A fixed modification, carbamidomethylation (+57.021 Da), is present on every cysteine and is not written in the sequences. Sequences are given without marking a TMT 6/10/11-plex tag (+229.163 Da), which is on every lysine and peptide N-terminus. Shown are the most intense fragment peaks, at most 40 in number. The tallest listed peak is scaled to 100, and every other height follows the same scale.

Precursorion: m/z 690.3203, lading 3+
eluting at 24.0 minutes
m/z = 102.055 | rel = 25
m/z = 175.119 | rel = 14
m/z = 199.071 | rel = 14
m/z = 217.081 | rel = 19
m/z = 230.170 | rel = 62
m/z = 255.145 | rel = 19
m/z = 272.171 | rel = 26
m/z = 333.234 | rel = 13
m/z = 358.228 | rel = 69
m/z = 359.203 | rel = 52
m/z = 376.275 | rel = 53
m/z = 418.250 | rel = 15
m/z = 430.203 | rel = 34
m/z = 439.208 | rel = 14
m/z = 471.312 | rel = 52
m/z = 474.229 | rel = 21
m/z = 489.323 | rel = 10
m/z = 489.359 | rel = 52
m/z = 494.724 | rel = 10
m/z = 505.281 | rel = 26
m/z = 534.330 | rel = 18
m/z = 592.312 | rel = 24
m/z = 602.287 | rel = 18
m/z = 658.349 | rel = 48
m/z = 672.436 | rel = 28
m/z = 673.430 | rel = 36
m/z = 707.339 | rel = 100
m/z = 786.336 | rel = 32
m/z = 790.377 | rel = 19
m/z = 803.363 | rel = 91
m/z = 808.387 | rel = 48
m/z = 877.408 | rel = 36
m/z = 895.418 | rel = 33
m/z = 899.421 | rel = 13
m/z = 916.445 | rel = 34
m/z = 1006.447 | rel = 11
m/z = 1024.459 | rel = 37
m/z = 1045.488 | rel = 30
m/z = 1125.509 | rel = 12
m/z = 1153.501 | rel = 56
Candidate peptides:
- STSSDTSEELNSQDSPR (99%)
Intensity explained: 67% | Bonds covered: 14 of 16 | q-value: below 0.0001 | From protein: Na(+)/H(+) exchange regulatory cofactor NHE-RF (SLC9A3R1, A0ABI8AF27) | Neutral mass: 2067.939 Da
Annotation:
| m/z | ion |
|---|---|
| 175.119 | y1 |
| 272.171 | y2 |
| 359.203 | y3 |
| 474.229 | y4 |
| 602.287 | y5 |
| 803.363 | y7 |
| 916.445 | y8 |
| 1045.488 | y9 |
| 418.250 | b2 |
| 505.281 | b3 |
| 592.312 | b4 |
| 707.339 | b5 |
| 808.387 | b6 |
| 895.418 | b7 |
| 1024.459 | b8 |
| 1153.501 | b9 |
| 255.145 | y2-17 |
| 786.336 | y7-17 |
| 899.421 | y8-17 |
| 790.377 | b6-18 |
| 877.408 | b7-18 |
| 1006.447 | b8-18 |
| 1125.509 | a9 |
| 199.071 | internal DT-18 |
| 217.081 | internal DT |
| 102.055 | immonium E |
| 230.170 | tag ion |

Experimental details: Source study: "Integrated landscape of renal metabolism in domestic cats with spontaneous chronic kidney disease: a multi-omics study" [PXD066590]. The sample comes from Felis catus. The protease used was trypsin. Instrument: Orbitrap Fusion Lumos.